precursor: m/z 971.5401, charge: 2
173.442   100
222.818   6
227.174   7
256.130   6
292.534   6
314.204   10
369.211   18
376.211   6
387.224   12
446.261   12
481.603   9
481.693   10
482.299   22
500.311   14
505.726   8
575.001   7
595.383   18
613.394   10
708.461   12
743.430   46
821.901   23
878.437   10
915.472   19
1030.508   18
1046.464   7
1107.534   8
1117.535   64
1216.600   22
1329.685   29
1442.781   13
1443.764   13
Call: SVSLIILVSDGDPTVGELK (prob. 0.99)
PTMs: none | Molecular formula: C86H148N20O30 | Error: -0.7 ppm | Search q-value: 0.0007 | From protein: Inter-alpha-trypsin inhibitor heavy chain H2 (ITIH2, P19823) | Location: 412-430 | Organism: Homo sapiens | Peptide ends: one end was not made by the enzyme | Order not shown by the fragments: S1-L4, G11-D12, P13-V15, G16-K19
Peak labels: 446.261 y4; 743.430 y7; 915.472 y9; 1030.508 y10; 1117.535 y11; 1216.600 y12; 1329.685 y13; 1442.781 y14; 387.224 b4; 500.311 b5; 613.394 b6; 256.130 b3-H2O; 369.211 b4-H2O; 482.299 b5-H2O; 595.383 b6-H2O; 708.461 b7-H2O; 227.174 internal-LI

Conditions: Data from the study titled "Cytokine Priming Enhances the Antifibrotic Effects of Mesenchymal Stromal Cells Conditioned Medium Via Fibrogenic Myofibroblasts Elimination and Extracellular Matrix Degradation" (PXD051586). The sample was obtained from Homo sapiens. Sample conditions: strain: adipose-derived mesenchymal stromal cells; material: conditioned medium; treatment: none (resting); extract: proteins retained on 3 kDa filter. The protease used was trypsin. The instrument was Orbitrap Fusion.